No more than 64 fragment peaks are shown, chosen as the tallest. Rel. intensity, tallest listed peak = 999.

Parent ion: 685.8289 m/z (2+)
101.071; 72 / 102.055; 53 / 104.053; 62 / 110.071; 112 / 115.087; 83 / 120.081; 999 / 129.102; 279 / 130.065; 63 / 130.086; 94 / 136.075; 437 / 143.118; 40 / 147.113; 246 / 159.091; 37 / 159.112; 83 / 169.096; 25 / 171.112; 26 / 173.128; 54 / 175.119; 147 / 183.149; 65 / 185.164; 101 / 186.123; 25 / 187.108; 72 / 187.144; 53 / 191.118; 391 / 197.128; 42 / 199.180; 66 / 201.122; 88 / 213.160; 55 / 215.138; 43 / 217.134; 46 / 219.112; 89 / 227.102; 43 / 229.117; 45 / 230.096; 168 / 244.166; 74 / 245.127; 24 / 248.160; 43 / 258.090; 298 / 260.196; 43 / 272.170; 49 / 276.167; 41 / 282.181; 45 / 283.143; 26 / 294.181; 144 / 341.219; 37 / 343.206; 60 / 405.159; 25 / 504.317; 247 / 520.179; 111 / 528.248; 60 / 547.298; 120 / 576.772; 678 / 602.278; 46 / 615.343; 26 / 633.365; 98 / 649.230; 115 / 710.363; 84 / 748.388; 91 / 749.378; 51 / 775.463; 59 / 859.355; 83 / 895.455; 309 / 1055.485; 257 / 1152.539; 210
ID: AFPC[Carbamidomethyl]FDEPLFK [0.99]
Molecular formula: C66H91N13O17S
Calculated monoisotopic mass: 1369.6377 Da
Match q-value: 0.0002
Protein: Aminopeptidase N (A0A7M7QIJ2)
Position in protein: 1925-1935
Taxon: Nasonia vitripennis
Order not fixed by the main ion series: A1-F2, P8-L9
Peak labels:
- 102.06: Imm-E
- 120.08: Imm-F
- 129.10: y1-H2O
- 130.09: y1-NH3
- 147.11: y1
- 191.12: a2
- 217.13: int FP-CO
- 219.11: b2
- 227.10: int EP
- 230.10: int PC[Carbamidomethyl]-CO
- 245.13: int FP
- 258.09: int PC[Carbamidomethyl]
- 294.18: y2
- 405.16: int FPC[Carbamidomethyl]
- 504.32: y4
- 528.25: y8²⁺
- 576.77: y9²⁺
- 615.34: y5-H2O
- 633.37: y5
- 649.23: int PC[Carbamidomethyl]FDE
- 748.39: y6
- 895.46: y7
- 1055.49: y8
- 1152.54: y9

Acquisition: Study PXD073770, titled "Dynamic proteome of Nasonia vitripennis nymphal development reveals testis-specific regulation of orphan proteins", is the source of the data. Source organism: Nasonia vitripennis. The digesting enzyme was trypsin. Instrument of acquisition: Q Exactive HF.